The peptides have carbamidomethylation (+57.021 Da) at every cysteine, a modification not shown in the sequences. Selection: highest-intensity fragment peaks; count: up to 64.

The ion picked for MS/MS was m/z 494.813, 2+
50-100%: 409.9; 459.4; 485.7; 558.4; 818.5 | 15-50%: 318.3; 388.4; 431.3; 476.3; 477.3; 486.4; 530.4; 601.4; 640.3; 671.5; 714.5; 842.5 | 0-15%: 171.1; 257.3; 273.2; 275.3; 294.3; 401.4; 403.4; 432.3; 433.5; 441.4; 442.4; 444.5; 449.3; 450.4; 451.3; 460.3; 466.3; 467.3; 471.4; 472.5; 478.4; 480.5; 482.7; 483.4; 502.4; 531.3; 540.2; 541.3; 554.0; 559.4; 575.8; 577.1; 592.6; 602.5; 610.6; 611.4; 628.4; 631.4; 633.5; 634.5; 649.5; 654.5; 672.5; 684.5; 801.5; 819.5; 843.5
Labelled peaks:
ion	m/z
y7(2+)	409.9
y7	818.5
y5	558.4
y4	459.4
precursor-H2O(2+)	485.7
b5	530.4
b4	431.3
y6	671.5
b6	601.4
b3	318.3
b8	842.5
y3	388.4
b7	714.5
a4	403.4
y7+i	819.5
b2	171.1
y7-NH3	801.5
a5	502.4
y2	275.3
y5+i	559.4
y6+i	672.5
b5+i	531.3
y5-NH3	541.3
y4+i	460.3
b6+i	602.5
y6-NH3	654.5
b8+i	843.5
b4+i	432.3
y2-H2O	257.3
Candidate: GIFLVALQK (0.99)
PTMs: none
Formula: C48H81N11O11
Matched intensity: 75%
Bonds covered: 7 of 8
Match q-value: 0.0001
Measured neutral mass: 987.611 Da
Stretches of unproven order: G1-I2

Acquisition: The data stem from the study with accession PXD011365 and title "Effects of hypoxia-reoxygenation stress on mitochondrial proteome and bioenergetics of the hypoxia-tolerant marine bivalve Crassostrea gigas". Organism of origin: Magallana gigas. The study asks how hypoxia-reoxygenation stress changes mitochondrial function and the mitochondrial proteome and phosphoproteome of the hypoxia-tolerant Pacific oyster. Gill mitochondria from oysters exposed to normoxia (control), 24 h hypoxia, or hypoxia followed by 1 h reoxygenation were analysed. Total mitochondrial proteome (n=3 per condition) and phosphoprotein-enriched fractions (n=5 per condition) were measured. Conditions of this sample: material: gill mitochondria; extract: phosphoprotein-enriched mitochondrial proteins. Proteins were digested with trypsin. Fragments were measured at unit resolution, so match them within 0.5 m/z.